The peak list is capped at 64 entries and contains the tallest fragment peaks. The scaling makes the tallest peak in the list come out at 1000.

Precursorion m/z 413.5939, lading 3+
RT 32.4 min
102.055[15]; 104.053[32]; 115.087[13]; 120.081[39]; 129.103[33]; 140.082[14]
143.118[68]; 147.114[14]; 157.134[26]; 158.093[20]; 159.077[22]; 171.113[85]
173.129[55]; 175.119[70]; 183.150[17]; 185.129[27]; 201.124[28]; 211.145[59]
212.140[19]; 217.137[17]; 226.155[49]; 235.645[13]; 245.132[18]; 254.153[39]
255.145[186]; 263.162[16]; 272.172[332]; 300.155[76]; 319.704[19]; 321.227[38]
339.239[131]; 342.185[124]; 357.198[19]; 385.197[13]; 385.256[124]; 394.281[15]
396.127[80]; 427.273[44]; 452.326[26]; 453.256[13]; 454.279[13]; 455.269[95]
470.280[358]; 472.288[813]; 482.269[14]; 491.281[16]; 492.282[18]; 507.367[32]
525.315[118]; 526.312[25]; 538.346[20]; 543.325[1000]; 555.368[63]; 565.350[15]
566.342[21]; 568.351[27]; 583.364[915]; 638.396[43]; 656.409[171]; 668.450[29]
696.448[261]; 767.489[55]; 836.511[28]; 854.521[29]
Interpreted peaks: 543.325 -> y5, 583.364 -> b5, 472.288 -> y4, 470.280 -> b4, 272.172 -> y2, 696.448 -> b6, 255.145 -> y2-NH3, 656.409 -> y6, 339.239 -> b3, 385.256 -> y3, 342.185 -> internal PLM, 525.315 -> y5-H2O, 455.269 -> internal PLMI, 175.119 -> y1, 555.368 -> a5, 211.145 -> internal PL, 173.129 -> internal SL-CO, 767.489 -> b7, 226.155 -> b2, 638.396 -> y6-H2O, 321.227 -> b3-H2O, 104.053 -> M immonium, 854.521 -> b8, 668.450 -> a6, 836.511 -> b8-H2O, 201.124 -> internal SL, 568.351 -> internal PLMIL, 185.129 -> internal LA, 157.134 -> internal LA-CO, 159.077 -> internal AS, 566.342 -> b5-NH3, 158.093 -> y1-NH3, 319.704 -> y6-H2O++, 245.132 -> internal LM, 217.137 -> internal LM-CO, 183.150 -> internal PL-CO, 263.162 -> y5-H2O++, 565.350 -> b5-H2O, 453.256 -> b4-NH3, 235.645 -> b4++, 454.279 -> y4-H2O
Shortlist:
1) KPLMILASLPR, probability 99%
Molecular formula: C57H103N15O13S
Theoretical neutral mass: 1237.7580 Da
Error: +1.5 ppm
Matched intensity: 88%
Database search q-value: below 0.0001
Organism: Cellulophaga lytica
Order taken from the database: K1-P2

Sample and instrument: Organisms in this study: Cellulophaga lytica and Pseudosulfitobacter pseudonitzschiae. Sample conditions: material: cells from agar colonies; medium: RMAR agar (1.2% agar). The protease used was trypsin. Peptides were fragmented with HCD and the spectra were recorded on Orbitrap Exploris 480.